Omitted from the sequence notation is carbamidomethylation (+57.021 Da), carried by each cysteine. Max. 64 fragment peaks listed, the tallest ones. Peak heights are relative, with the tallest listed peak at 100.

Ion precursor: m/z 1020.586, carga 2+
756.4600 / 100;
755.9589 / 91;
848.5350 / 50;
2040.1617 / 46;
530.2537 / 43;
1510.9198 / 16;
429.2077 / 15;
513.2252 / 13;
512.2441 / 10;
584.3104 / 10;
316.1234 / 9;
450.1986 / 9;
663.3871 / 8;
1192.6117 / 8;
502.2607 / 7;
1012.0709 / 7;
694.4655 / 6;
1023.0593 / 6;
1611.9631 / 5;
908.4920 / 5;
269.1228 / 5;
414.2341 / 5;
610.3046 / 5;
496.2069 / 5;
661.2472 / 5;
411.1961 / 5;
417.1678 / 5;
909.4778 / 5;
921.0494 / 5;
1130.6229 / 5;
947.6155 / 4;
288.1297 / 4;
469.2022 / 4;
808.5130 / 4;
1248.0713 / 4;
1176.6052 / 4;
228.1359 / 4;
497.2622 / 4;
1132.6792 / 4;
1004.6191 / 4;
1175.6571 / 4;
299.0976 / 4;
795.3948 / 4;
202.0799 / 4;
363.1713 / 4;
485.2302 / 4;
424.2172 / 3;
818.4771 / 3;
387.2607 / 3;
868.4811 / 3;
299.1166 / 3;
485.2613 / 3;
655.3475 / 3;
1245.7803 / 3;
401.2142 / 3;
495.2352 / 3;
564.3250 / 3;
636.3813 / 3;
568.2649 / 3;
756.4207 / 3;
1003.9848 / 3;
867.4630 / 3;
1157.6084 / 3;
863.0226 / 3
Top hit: NSNLTPPALGAGVPGPPLLVR 0.99
PTMs: none; Calculated monoisotopic mass: 2039.1528 Da; Backbone bonds with an ion: 10 of 20; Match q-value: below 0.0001
Interpreted peaks:
b2+ 202.08
internal-NL 228.14
a3+ 288.13
b3-NH3+ 299.10
b3+ 316.12
a4+ 401.21
b4-H2O+ 411.20
b4+ 429.21
a5+ 502.26
b5-H2O+ 512.24
b5-NH3+ 513.23
b5+ 530.25
y6+ 694.47
y16++ 755.96
y16++ M+1 756.46
b8+ 795.39
y8+ 848.54
y18++ 863.02
b9+ 908.49
y9+ 947.62
y10+ 1004.62
parent-NH3++ 1012.07
y12+ 1132.68
b13+ 1192.61
y13+ 1245.78
y16+ 1510.92
y17+ 1611.96
parent+ 2040.16

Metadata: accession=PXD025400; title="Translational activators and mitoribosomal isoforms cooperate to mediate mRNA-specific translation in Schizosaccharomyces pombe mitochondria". This one is from Schizosaccharomyces pombe 927. The study identifies translational activators (Cbp7, Cbp8) and partners controlling Cytb and Cox1 synthesis in fission yeast mitochondria. cMyc-tagged Cbp7, Mrh5 and Ppr4 were immunoprecipitated from mitochondrial extracts, with an untagged wild type as control, and co-purifying proteins were identified by LC-MS/MS. Conditions of this sample: material: mitochondria; extract: anti-cMyc immunoprecipitate. The digesting enzyme was trypsin. Data were collected on timsTOF Pro.